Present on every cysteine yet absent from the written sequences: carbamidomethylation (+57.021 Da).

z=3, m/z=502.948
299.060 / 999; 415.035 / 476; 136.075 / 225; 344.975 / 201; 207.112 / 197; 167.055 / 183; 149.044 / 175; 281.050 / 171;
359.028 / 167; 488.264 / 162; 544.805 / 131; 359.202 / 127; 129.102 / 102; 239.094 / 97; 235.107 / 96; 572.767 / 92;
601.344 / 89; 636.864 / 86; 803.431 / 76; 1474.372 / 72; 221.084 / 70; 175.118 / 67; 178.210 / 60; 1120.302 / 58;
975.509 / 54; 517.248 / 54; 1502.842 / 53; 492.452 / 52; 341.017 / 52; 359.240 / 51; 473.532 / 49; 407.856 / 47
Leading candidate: AYALLATSADKGAVR
Certainty: fairly confident
Other contenders: none found
Modified residues: none
Formula: C66H111N19O21
Calculated monoisotopic mass: 1505.8202 Da
Backbone bonds with an ion: 6 of 14
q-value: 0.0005
Explained peaks: imm Y = 136.075 | y1 = 175.118 | a2 = 207.112 | b2 = 235.107 | y10²⁺ = 488.264 | y11²⁺ = 544.805 | y12²⁺ = 601.344 | y13²⁺ = 636.864 | y8 = 803.431 | y10 = 975.509

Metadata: Peptides were generated by digestion with trypsin. The peptide ions were fragmented by HCD; the mass spectrometer was Orbitrap Fusion Lumos.